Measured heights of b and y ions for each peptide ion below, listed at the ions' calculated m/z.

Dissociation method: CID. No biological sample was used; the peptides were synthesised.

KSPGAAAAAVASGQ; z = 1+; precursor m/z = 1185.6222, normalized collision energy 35
441.246		20 [b5]
512.283		60 [b6]
583.320		90 [b7]
603.310		30 [y7]
654.357		140 [b8]
674.347		30 [y8]
725.394		190 [b9]
745.384		30 [y9]
816.421		10 [y10]
824.462		770 [b10]
873.442		20 [y11]
895.500		540 [b11]
970.495		1000 [y12]
982.532		500 [b12]
1039.553		440 [b13]
1057.527		260 [y13]

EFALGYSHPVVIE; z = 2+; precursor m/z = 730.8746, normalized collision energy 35
261.145		290 [y2]
277.118		50 [b2]
348.155		120 [b3]
360.213		60 [y3]
461.239		80 [b4]
472.248		10 [y8^2]
500.759		110 [y9^2]
501.738		20 [b9^2]
518.261		50 [b5]
551.272		20 [b10^2]
556.334		140 [y5]
557.301		60 [y10^2]
592.819		50 [y11^2]
600.806		500 [b11^2]
657.348		1000 [b12^2]
666.353		10 [y12^2]
681.324		130 [b6]
693.393		100 [y6]
768.356		40 [b7]
780.425		290 [y7]
905.415		130 [b8]
943.488		210 [y8]
1000.510		780 [y9]
1002.468		20 [b9]
1101.536		190 [b10]
1113.594		200 [y10]
1184.631		150 [y11]
1200.605		880 [b11]
1313.689		180 [b12]

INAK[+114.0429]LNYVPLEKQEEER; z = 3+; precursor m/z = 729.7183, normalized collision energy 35
228.134		70 [b2]
271.158		10 [b4^2]
281.627		10 [y4^2]
299.171		50 [b3]
304.162		120 [y2]
409.704		30 [y6^2]
433.204		30 [y3]
466.253		20 [b7^2]
474.225		30 [y7^2]
515.788		10 [b8^2]
530.767		20 [y8^2]
541.309		120 [b4]
562.247		40 [y4]
579.293		1000 [y9^2]
620.856		20 [b10^2]
628.828		110 [y10^2]
654.393		840 [b5]
690.305		120 [y5]
710.359		190 [y11^2]
767.381		330 [y12^2]
768.436		310 [b6]
813.454		20 [b13^2]
818.400		100 [y6]
823.923		660 [y13^2]
877.975		20 [b14^2]
931.500		80 [b7]
942.497		110 [b15^2]
944.992		210 [y14^2]
947.443		70 [y7]
1007.018		30 [b16^2]
1030.568		190 [b8]
1037.532		100 [y16^2]
1060.527		30 [y8]
1157.580		420 [y9]
1256.648		20 [y10]

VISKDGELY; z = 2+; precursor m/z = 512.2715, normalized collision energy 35
182.081		100 [y1]
213.160		220 [b2]
214.647		20 [b4^2]
295.165		40 [y2]
300.192		20 [b3]
421.735		40 [b8^2]
462.737		30 [y8^2]
481.229		10 [y4]
596.256		10 [y5]
724.351		30 [y6]
729.378		60 [b7]
811.383		1000 [y7]
842.462		240 [b8]
924.467		20 [y8]

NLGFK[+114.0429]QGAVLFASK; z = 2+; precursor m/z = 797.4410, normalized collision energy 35
228.134		40 [b2]
234.145		40 [y2]
285.156		70 [b3]
305.182		140 [y3]
396.734		30 [y8^2]
430.225		30 [b7^2]
432.224		40 [b4]
452.250		250 [y4]
515.277		20 [b9^2]
565.334		390 [y5]
571.819		20 [b10^2]
581.833		250 [y10^2]
645.354		40 [b11^2]
655.367		230 [y11^2]
664.403		290 [y6]
674.362		160 [b5]
680.872		80 [b12^2]
683.878		1000 [y12^2]
724.388		130 [b13^2]
735.440		130 [y7]
740.420		730 [y13^2]
792.461		90 [y8]
802.421		40 [b6]
859.442		80 [b7]
920.520		510 [y9]
930.479		70 [b8]
1029.548		210 [b9]
1142.632		210 [b10]
1162.658		200 [y10]
1289.700		180 [b11]
1309.726		30 [y11]
1360.737		130 [b12]
1366.748		150 [y12]
1447.769		60 [b13]

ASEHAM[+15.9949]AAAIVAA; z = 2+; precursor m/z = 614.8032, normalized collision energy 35
260.160		40 [y3]
288.119		30 [b3]
373.245		50 [y4]
428.685		30 [b9^2]
444.282		20 [y5]
471.247		20 [y10^2]
485.227		250 [b10^2]
496.215		20 [b5]
515.319		40 [y6]
534.761		1000 [b11^2]
535.769		50 [y11^2]
570.279		930 [b12^2]
579.285		80 [y12^2]
586.356		240 [y7]
643.250		20 [b6]
714.288		10 [b7]
733.391		20 [y8]
785.325		30 [b8]
856.362		90 [b9]
941.487		50 [y10]
969.446		210 [b10]
1068.514		50 [b11]
1070.530		10 [y11]

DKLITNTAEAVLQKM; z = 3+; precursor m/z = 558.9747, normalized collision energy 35
278.153		70 [y2]
309.686		20 [y5^2]
345.204		20 [y6^2]
393.721		10 [b7^2]
406.212		110 [y3]
409.726		20 [y7^2]
429.240		70 [b8^2]
470.297		70 [b4]
493.761		90 [b9^2]
495.768		10 [y9^2]
519.296		270 [y4]
529.280		220 [b10^2]
571.345		30 [b5]
578.814		360 [b11^2]
603.313		20 [y11^2]
618.364		80 [y5]
635.356		140 [b12^2]
685.388		20 [b6]
689.401		50 [y6]
699.385		220 [b13^2]
763.433		1000 [b14^2]
786.436		20 [b7]
818.444		80 [y7]
857.473		30 [b8]
986.515		30 [b9]
1057.552		50 [b10]
1156.621		50 [b11]
1269.705		10 [b12]
1397.763		20 [b13]

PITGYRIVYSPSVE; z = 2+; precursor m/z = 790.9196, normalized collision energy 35
247.129		30 [y2]
312.192		20 [b3]
334.161		10 [y3]
431.214		520 [y4]
518.246		410 [y5]
532.277		20 [b5]
575.816		50 [b10^2]
624.343		50 [b11^2]
635.327		10 [y11^2]
667.859		250 [b12^2]
681.309		190 [y6]
685.851		30 [y12^2]
688.378		90 [b6]
717.393		350 [b13^2]
780.377		10 [y7]
801.462		80 [b7]
893.461		30 [y8]
900.530		570 [b8]
1049.563		40 [y9]
1063.594		1000 [b9]
1150.625		890 [b10]
1212.626		20 [y10]
1269.647		40 [y11]
1334.710		60 [b12]
1370.695		140 [y12]
1433.779		10 [b13]

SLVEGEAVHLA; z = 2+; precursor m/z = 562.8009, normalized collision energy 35
201.123		320 [b2]
203.139		60 [y2]
300.192		350 [b3]
340.198		830 [y3]
429.234		380 [b4]
439.266		210 [y4]
461.735		100 [b9^2]
462.743		1000 [y9^2]
486.256		80 [b5]
510.303		340 [y5]
518.277		300 [b10^2]
519.285		110 [y10^2]
615.298		180 [b6]
639.346		120 [y6]
686.336		190 [b7]
696.367		820 [y7]
785.404		710 [b8]
825.410		960 [y8]
922.463		220 [b9]
924.479		560 [y9]